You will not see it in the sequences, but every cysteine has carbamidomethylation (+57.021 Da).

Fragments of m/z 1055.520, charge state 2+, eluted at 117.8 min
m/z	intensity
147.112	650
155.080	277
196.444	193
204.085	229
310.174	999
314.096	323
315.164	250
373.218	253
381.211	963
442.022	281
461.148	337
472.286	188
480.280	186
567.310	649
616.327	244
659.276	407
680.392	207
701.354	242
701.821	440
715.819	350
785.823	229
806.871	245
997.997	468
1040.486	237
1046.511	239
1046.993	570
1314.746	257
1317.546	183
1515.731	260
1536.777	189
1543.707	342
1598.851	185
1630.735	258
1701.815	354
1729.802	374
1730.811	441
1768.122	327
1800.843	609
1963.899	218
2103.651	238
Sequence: DSEELTNEERNLLSVAYK - almost certain
PTMs: none
Backbone bonds with an ion: 10 of 17
Protein's organism: Sparus aurata
Neutral mass: 2109.025 Da
Order not shown by the fragments: S2-E4, T6-N11
Marked peaks: 147.112 y1; 310.174 y2; 314.096 b3-H2O; 381.211 y3; 461.148 b4; 480.280 y4; 567.310 y5; 659.276 b11²⁺; 680.392 y6; 715.819 b12²⁺; 806.871 b14-H2O²⁺; 997.997 y17²⁺; 1046.511 parent-H2O²⁺; 1046.993 parent-NH3²⁺; 1317.546 b11; 1536.777 y13; 1543.707 b13; 1630.735 b14; 1701.815 a15; 1729.802 b15; 1730.811 b15 iso1; 1800.843 b16; 1963.899 b17

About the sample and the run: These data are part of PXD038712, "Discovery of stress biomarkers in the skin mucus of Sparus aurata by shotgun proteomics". The sample was sourced from Sparus aurata. Sample details: material: skin mucus; treatment: hypoxia. The sample was digested using trypsin. What were the spectra measured on? Q Exactive.